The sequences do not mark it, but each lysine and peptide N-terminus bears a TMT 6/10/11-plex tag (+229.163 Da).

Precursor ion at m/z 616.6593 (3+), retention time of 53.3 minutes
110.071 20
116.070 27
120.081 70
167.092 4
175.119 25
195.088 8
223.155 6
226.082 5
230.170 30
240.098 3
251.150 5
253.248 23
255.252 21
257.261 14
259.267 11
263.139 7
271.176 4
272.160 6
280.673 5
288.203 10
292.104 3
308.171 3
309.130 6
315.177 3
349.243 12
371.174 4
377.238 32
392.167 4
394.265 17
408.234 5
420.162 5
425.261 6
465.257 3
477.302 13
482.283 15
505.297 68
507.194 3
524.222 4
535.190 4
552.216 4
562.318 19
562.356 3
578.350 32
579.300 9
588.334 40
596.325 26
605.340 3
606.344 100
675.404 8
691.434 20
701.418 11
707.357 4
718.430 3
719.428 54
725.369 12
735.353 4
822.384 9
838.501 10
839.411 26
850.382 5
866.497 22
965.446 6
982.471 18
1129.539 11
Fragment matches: 110.07 is imm H | 120.08 is imm F | 167.09 is int(GH-CO) | 175.12 is y1 | 195.09 is int(GH) | 223.16 is int(HI-CO) | 230.17 is whole tag | 251.15 is int(HI) | 271.18 is y2-NH3 | 288.20 is y2 | 308.17 is int(GHI) | 309.13 is int(NGH) | 349.24 is a1 | 377.24 is b1 | 408.23 is y3-NH3 | 425.26 is y3 | 465.26 is y4-NH3 | 477.30 is a2 | 482.28 is y4 | 505.30 is b2 | 578.35 is a3 | 579.30 is y5-NH3 | 588.33 is b3-H2O | 596.33 is y5 | 606.34 is b3 | 691.43 is a4 | 701.42 is b4-H2O | 707.36 is y6-H2O | 719.43 is b4 | 725.37 is y6 | 822.38 is y7-NH3 | 838.50 is a5 | 839.41 is y7 | 866.50 is b5 | 965.45 is y8-NH3 | 982.47 is y8 | 1129.54 is y9
Possible identities: {"FQTLFE[+14.0157]NENGHIR": "good, 90%"}
Mods: methylation on E6 | Molecular formula: C80[13C]4H127N22[15N]O24 | Bond coverage: 12 of 12 | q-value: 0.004 | Stretches of unproven order: none

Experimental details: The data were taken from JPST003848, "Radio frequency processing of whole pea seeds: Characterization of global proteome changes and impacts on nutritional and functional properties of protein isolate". Source organism: Lathyrus oleraceus subsp. oleraceus. The sample: material: seed protein isolate. Protease for the digest: trypsin. Note that the instrument was Q Exactive.